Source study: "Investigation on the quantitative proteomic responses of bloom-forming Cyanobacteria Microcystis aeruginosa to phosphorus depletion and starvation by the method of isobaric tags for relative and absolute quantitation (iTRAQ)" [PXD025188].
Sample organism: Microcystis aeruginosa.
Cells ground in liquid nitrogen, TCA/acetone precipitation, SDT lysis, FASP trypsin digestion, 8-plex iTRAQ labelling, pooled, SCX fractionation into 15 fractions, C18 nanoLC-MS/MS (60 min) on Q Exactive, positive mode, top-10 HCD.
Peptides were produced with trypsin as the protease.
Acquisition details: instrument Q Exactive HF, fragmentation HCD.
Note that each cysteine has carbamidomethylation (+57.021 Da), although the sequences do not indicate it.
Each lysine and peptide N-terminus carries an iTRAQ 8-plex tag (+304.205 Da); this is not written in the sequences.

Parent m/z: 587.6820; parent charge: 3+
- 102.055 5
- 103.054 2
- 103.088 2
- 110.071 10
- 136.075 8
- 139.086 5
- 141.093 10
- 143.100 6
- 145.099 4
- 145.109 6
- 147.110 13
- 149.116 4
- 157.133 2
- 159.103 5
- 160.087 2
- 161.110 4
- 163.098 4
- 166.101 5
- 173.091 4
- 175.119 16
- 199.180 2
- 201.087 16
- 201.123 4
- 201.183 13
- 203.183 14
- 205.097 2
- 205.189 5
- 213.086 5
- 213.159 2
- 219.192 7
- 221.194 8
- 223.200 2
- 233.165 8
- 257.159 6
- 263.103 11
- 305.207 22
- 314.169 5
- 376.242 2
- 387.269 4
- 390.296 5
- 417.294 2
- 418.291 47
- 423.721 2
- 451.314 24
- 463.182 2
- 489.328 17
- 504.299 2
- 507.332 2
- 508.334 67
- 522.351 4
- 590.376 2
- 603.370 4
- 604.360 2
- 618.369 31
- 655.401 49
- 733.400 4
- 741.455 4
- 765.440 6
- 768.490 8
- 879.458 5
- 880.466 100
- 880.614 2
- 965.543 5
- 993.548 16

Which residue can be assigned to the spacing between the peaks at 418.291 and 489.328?
The peaks are 71.037 apart, matching alanine (A) with residue mass 71.037.

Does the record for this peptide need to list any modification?
No, nothing to report.

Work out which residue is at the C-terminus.
K, that is, lysine.

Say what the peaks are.
immonium E	102.06
internal AE-CO	173.09
internal AE	201.09
internal FG	205.10
internal FD	263.10
cleaved tag	305.21
a1	390.30
b1	418.29
y1	451.31
internal AEFD	463.18
b2	489.33
y2	508.33
a3	590.38
b3	618.37
y3	655.40
b4	765.44
y4	768.49
b5	880.47
b6	993.55

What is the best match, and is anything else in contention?
IAEFDIIFGK
Assignment confidence: confident

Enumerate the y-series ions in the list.
y1, y2, y3 and y4.

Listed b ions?
b1, b2, b3, b4, b5 and b6.

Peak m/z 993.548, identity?
Assignment for m/z 993.548: b6, i.e. the first 6 residues (IAEFDI), charge 1+.

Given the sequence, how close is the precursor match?
Referenced to the computed m/z of 587.6851, the error is -5.2 ppm.